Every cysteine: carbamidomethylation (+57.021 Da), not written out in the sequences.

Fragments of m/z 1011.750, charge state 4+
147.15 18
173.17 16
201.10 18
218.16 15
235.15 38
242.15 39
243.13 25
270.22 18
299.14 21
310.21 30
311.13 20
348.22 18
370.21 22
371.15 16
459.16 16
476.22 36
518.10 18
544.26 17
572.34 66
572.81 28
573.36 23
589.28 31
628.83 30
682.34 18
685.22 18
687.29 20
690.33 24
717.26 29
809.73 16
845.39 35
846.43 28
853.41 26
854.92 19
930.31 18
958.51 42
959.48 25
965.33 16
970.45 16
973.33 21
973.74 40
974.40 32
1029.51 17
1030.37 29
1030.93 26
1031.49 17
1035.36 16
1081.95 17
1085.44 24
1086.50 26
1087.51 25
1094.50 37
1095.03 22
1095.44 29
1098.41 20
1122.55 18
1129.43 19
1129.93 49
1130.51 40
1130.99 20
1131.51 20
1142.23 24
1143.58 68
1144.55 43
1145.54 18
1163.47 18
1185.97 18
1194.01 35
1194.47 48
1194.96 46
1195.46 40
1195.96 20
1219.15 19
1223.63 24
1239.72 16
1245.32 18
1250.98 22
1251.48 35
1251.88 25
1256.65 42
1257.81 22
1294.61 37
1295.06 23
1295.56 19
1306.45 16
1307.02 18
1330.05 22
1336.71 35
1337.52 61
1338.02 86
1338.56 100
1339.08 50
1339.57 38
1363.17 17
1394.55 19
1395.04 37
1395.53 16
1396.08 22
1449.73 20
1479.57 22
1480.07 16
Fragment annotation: 147.15 is y(1) | 310.21 is y(2) | 1098.41 is y(8) | 1245.32 is y(9) | 1094.50 is y(17) 2+ | 1129.93 is y(18) 2+ | 1194.47 is y(19) 2+ | 1251.48 is y(20) 2+ | 1295.06 is y(21) 2+ | 1338.56 is y(22) 2+ | 1395.04 is y(23) 2+ | 1479.57 is y(25) 2+ | 235.15 is b(2) | 348.22 is b(3) | 476.22 is b(4) | 589.28 is b(5) | 845.39 is b(7) | 958.51 is b(8) | 1086.50 is b(9) | 1143.58 is b(10) | 1256.65 is b(11) | 459.16 is b(4)-NH3 | 930.31 is y(23) 3+ or y(14) 2+ | 959.48 is b(8) isotope | 1144.55 is b(10) isotope | 1257.81 is b(11) isotope
Peptide call: YALQLQQIQGLISSIEAQLSELRSEM[+15.9949]ECQNQEYK (confident)
Molecular formula: C172H279N47O61S2; Explained intensity: 32%; Bonds covered: 19 of 33; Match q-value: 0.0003; Protein: Keratin, type I cytoskeletal 13 (KRT13, P13646); Location: 356-389; Measured neutral mass: 4042.971 Da; Residues the ladder does not order: Y1-A2, Q18-E25, E27-E32

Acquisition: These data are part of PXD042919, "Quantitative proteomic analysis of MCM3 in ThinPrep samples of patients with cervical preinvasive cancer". Derived from Homo sapiens. The sample: material: cervical cytology cells (ThinPrep liquid-based sample); method: Orbitrap Fusion Lumos, DDA. Proteins were digested with trypsin. MS2 resolution: low (0.5 m/z tolerance).